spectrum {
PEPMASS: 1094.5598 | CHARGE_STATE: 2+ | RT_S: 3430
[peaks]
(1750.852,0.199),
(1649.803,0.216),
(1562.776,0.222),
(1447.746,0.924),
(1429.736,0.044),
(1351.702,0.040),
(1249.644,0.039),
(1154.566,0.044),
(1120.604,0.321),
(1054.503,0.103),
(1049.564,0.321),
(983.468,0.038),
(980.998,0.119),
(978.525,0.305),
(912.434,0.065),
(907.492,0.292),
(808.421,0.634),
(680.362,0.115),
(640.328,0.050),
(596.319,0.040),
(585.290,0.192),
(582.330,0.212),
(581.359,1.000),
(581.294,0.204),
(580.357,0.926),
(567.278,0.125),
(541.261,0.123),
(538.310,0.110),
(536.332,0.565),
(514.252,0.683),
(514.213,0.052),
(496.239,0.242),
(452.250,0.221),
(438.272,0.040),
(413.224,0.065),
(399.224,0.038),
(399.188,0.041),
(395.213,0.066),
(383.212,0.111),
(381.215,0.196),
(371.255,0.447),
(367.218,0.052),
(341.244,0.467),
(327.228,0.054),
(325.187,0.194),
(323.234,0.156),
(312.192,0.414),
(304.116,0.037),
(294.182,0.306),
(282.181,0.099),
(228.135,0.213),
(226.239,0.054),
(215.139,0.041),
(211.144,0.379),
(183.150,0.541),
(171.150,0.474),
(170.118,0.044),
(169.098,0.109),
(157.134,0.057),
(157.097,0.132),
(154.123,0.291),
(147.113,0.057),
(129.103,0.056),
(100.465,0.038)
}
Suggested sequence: [Carbamyl]-LAPITSDPTEAAAVGAVEASFK (fairly high, 90%)
Chemical formula: C96H154N24O34
Theoretical neutral mass: 2187.1059 Da
Precursor error: -0.4 ppm
Intensity explained: 48%
Source protein: Pyruvate kinase PKM (Pkm, P52480)
Location: 401-422
Observed mass: 2187.105 Da
Peak labels: {"1447.746": "y15", "514.252": "int. PITSD", "808.421": "y8", "312.192": "int. PIT", "1049.564": "y11", "1120.604": "y12", "294.182": "y2", "978.525": "y10", "907.492": "y9", "1562.776": "y16", "452.250": "y4", "1649.803": "y17", "228.135": "b2", "581.294": "y5", "1750.852": "y18", "381.215": "y3", "325.187": "b3", "157.097": "b1", "541.261": "int. PTEAAA", "980.998": "y20++", "680.362": "y6", "282.181": "int. API", "147.113": "y1", "129.103": "a1", "1429.736": "y15-H2O", "399.188": "int. PTEA", "438.272": "b4", "1249.644": "y13", "399.224": "int. PITS", "304.116": "int. TSD"}

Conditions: The sample originates from Mus musculus. Recorded for this sample: strain: NIH3T3; material: cell lysate; extract: biotinylated 20(S)-hydroxycholesterol probe pulldown. The protein sample was treated with trypsin for digestion. Precursors were fragmented using HCD.